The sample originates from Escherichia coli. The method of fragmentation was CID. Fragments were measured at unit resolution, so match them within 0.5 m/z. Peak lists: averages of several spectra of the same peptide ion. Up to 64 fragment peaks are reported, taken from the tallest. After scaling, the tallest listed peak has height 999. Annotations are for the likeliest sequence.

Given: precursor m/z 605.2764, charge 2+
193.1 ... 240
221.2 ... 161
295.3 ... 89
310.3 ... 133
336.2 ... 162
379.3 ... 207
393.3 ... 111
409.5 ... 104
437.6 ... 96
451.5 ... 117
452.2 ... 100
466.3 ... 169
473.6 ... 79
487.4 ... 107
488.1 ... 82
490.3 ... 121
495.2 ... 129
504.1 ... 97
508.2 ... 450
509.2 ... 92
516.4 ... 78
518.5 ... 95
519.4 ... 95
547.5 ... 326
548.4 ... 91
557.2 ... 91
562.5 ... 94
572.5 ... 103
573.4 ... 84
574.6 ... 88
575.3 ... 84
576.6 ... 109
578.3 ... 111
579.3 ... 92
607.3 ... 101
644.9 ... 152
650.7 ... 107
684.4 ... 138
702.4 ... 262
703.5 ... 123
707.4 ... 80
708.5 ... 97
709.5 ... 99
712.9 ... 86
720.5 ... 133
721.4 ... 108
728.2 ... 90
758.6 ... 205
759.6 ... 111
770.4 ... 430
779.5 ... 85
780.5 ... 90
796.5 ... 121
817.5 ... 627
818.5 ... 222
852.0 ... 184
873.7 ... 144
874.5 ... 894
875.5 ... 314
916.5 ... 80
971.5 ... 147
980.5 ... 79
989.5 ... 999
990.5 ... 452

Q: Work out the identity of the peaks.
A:
379.3,y3
508.2,y4
607.3,y5
720.5,y6
817.5,y7
409.5,y7++
874.5,y8
989.5,y9
221.2,b2
336.2,b3
393.3,b4
490.3,b5
702.4,b7
971.5,y9-H2O
684.4,b7-H2O
916.5,b9-H2O
193.1,a2
509.2,y4 13C
703.5,b7 13C
818.5,y7 13C
875.5,y8 13C
990.5,y9 13C

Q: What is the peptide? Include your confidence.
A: GYDGPIVECEK
Match confidence: very strong

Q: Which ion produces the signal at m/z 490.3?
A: The m/z 490.3 peak is b5, meaning the first 5 residues (GYDGP), charge 1+.

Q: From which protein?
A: DNA topoisomerase 1 (topA, P06612), residues 703 to 713.